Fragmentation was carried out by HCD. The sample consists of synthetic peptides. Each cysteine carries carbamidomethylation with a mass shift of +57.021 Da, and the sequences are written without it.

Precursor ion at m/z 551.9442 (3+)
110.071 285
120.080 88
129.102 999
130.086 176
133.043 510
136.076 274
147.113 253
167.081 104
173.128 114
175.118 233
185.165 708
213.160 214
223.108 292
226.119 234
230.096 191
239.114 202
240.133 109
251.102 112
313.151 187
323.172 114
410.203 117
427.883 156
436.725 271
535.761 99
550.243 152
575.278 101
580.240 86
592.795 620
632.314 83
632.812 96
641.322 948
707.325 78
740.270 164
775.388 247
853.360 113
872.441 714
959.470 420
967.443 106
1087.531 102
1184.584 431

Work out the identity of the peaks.
175.118	y1 +R
550.243	y4 +NCT
775.388	y6 +PK
872.441	y7 +P
436.725	y7^2+
959.470	y8 +S
1087.531	y9 +Q
1184.584	y10 +P
592.795	y10^2+
641.322	y11^2+ +P
427.883	y11^3+
213.160	b2 +IV
535.761	y9-17^2+
632.314	y11-18^2+
632.812	y11-17^2+
185.165	a2
226.119	int(PQ)
313.151	int(PQS)
323.172	int(PPQ)
410.203	int(PPQS)
133.043	immonium C(cam)

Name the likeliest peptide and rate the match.
IVCPPQSPPKNCTR 0.99